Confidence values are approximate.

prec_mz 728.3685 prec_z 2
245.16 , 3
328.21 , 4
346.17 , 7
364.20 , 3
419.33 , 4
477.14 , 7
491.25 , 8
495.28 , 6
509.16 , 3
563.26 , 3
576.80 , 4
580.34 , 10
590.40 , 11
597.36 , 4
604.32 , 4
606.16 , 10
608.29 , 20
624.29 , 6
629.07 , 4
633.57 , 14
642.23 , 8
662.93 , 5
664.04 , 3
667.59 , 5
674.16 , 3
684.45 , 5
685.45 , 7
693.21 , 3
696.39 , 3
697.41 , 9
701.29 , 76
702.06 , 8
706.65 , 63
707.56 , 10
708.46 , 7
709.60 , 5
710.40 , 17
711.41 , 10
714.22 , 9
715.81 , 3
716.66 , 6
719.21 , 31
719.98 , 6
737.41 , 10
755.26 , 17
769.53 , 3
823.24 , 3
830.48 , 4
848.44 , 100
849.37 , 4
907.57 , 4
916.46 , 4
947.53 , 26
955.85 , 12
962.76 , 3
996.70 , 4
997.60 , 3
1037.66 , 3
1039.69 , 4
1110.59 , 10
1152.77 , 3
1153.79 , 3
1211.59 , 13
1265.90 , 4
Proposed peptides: {"MITYVFPGQGSQK": 0.99}
Mods: none; Formula: C66H102N16O19S; Theoretical neutral mass: 1454.7228 Da; Precursor error: -0.2 ppm; Backbone bonds with an ion: 8 of 12; Protein's organism: Bacillus subtilis; Measured neutral mass: 1454.722 Da; Stretches of unproven order: G8-Q9, G10-K13
Marked peaks: 245.16 b2, 328.21 b3-H2O, 346.17 b3, 419.33 y4, 491.25 b4-H2O, 509.16 b4, 580.34 a5, 590.40 b5-H2O, 604.32 y6, 606.16 y11++, 608.29 b5, 662.93 y12++, 701.29 y7, 719.21 precursor-H2O++, 737.41 b6-H2O, 755.26 b6, 830.48 y8-H2O, 848.44 y8, 849.37 y8 M+1, 947.53 y9, 1110.59 y10, 1211.59 y11

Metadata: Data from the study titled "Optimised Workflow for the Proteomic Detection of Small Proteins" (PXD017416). The analysed material came from Bacillus subtilis subsp. subtilis str. 168. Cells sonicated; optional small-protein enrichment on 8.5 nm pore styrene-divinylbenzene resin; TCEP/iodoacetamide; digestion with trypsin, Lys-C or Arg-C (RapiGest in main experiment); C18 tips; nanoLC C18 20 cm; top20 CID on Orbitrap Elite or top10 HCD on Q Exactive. Protease used: trypsin. Fragmentation type: CID. Low-resolution MS/MS; allow 0.5 m/z on fragment masses.